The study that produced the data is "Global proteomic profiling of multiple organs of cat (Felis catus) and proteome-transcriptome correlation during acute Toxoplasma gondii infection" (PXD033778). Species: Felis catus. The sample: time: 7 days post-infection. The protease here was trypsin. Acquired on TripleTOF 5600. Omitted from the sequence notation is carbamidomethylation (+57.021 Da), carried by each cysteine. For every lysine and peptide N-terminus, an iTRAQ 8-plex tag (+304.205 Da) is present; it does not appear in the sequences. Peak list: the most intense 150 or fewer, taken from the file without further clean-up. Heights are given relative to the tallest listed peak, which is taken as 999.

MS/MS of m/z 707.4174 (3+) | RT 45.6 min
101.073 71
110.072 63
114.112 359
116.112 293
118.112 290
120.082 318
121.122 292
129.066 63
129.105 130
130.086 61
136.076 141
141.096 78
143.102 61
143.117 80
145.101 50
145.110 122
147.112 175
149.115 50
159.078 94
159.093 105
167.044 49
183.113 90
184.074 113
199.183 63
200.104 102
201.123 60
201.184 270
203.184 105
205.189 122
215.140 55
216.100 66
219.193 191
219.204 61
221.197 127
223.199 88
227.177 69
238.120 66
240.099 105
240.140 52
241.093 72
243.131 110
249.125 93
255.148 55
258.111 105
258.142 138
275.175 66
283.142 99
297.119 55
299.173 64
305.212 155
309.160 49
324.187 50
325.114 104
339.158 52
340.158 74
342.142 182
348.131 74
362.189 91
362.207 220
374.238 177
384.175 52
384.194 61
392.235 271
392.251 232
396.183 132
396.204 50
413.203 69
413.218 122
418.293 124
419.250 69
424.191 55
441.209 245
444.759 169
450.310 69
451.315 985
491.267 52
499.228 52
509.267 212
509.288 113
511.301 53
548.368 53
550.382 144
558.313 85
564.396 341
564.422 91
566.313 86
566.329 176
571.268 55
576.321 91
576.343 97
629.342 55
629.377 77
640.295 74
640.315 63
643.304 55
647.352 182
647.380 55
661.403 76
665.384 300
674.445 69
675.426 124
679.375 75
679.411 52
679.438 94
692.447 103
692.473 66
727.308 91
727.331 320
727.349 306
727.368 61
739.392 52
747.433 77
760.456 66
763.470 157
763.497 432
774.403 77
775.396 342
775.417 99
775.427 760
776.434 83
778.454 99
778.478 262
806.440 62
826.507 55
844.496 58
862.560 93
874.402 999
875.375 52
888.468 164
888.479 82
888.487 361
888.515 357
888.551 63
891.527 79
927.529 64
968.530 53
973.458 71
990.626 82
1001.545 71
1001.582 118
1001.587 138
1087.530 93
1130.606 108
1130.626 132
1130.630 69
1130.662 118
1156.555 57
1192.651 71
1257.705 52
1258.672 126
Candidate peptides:
#1 SPSAQLLEQVAQLK, probability 0.99
Modified residues: only the fixed ones
Calculated monoisotopic mass: 2119.2462 Da
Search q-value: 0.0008
Taxon: Felis catus
Measured neutral mass: 2119.230 Da
Residues whose order the peaks leave open: P2-S3
Explained peaks:
* 451.315 = y1
* 775.427 = b5
* 763.497 = y4
* 114.112 = tag reporter
* 888.515 = b6
* 564.396 = y2
* 116.112 = tag reporter
* 121.122 = tag reporter
* 118.112 = tag reporter
* 392.251 = b1
* 647.352 = b4
* 305.212 = whole tag
* 1001.587 = b7
* 1258.672 = b9
* 675.426 = y3-NH3
* 862.560 = y5
* 576.321 = b3
* 558.313 = b3-H2O
* 776.434 = b5 iso1
* 990.626 = y6
* 1130.630 = b8
* 674.445 = y3-H2O
* 692.473 = y3
* 629.342 = b4-H2O